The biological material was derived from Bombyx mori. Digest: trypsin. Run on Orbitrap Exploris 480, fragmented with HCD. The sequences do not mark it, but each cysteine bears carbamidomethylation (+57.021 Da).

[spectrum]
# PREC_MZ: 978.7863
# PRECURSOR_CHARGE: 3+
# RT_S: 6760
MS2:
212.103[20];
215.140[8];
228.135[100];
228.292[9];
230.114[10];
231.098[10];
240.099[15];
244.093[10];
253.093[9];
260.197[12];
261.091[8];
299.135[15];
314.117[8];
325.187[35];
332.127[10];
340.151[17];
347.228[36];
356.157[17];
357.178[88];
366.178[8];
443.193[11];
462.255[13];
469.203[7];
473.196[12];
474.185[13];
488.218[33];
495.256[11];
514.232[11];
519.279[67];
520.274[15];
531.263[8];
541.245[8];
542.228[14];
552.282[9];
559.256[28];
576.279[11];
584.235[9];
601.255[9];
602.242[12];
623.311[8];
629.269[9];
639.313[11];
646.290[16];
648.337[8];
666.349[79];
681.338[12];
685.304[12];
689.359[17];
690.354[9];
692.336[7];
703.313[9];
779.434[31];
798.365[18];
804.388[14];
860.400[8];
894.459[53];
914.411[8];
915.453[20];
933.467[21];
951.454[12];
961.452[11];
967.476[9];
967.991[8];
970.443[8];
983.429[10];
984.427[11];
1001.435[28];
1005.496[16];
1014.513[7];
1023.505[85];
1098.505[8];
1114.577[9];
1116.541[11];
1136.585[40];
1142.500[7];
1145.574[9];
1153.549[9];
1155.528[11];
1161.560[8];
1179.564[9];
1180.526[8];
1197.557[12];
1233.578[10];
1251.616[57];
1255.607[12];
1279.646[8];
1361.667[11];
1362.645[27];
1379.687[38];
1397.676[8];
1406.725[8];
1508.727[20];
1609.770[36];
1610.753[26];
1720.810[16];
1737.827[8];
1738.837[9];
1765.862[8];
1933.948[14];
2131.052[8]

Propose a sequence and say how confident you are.
NIEMASGPNSPVQTEQDIEDIFGDSLK [good, 90%]

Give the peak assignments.
- b2+, 228.135
- b3+, 357.178
- y9+, 1023.505
- y6+, 666.349
- y5+, 519.279
- y11+, 1251.616
- y8+, 894.459
- y10+, 1136.585
- y12+, 1379.687
- y3+, 347.228
- y14+, 1609.770
- int(PVQ), 325.187
- b4+, 488.218
- y7+, 779.434
- b5+, 559.256
- b10+, 1001.435
- y12-NH3+, 1362.645
- y13+, 1508.727
- int(PN), 212.103
- int(SGPN), 356.157
- b3-NH3+, 340.151
- y15-NH3+, 1720.810
- y9-H2O+, 1005.496
- b6+, 646.290
- int(PNS), 299.135
- y17+, 1933.948
- b5-NH3+, 542.228
- int(TEQD), 474.185
- y4+, 462.255
- b7-H2O+, 685.304
- y2+, 260.197
- y12-H2O++, 681.338
- b12+, 1197.557
- y20++, 1116.541
- y12-H2O+, 1361.667
- b10-H2O+ iso1, 984.427
- int(PNSPV), 495.256
- int(QT), 230.114
- int(EMA), 332.127
- int(TE), 231.098
- int(QD), 244.093
- b10-H2O+, 983.429
- y15+ iso1, 1738.837
- y17++, 967.476
- b12-H2O+, 1179.564
- b6-NH3+, 629.269
- b7+, 703.313
- a5+, 531.263
- b5-H2O+, 541.245
- y15-H2O++, 860.400
- y6-H2O+, 648.337
- int(EM), 261.091
- b9+, 914.411
- b12-NH3+, 1180.526
- y15+, 1737.827
- int(EMA-H2O), 314.117
- b11+, 1098.505

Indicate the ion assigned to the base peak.
That peak, m/z 228.135, is b2+: the first 2 residues (NI), charge 1+.